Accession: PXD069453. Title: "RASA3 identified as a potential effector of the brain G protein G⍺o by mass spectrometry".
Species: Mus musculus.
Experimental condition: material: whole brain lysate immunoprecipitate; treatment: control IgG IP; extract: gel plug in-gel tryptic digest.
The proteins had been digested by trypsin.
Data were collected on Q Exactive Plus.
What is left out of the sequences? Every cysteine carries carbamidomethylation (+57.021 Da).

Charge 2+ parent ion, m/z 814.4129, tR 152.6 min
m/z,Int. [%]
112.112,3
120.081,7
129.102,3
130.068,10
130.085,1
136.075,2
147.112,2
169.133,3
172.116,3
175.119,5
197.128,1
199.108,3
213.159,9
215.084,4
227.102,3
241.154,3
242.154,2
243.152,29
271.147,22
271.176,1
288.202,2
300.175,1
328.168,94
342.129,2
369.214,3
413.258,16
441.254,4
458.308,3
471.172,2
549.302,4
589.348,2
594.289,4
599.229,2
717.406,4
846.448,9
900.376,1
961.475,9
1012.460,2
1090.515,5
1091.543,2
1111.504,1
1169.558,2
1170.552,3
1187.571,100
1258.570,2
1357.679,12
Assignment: [Delta:H(2)C(2)]-IMGIPEDEQMGLLR
Confidence in the match: good, 85%
Monoisotopic mass: 1626.8109 Da; Precursor mass error: +0.2 ppm; Cleavages seen: 11 of 13; Protein: Myosin-9 (Myh9, Q8VDD5); Neutral mass: 1626.811 Da
Peaks accounted for: 1187.571 y10+ | 328.168 b3+ | 243.152 a2+ | 271.147 b2+ | 413.258 a4+ | 1357.679 y12+ | 846.448 y7+ | 961.475 y8+ | 175.119 y1+ | 1090.515 y9+ | 441.254 b4+ | 717.406 y6+ | 594.289 y10++ | 112.112 a1+ | 227.102 int(PE) | 458.308 y4+ | 1170.552 y10-NH3+ | 199.108 int(PE-CO) | 342.129 int(PED) | 589.348 y5+ | 288.202 y2+ | 471.172 int(PEDE) | 599.229 int(PEDEQ) | 1169.558 y10-H2O+ | 300.175 a3+ | 271.176 y2-NH3+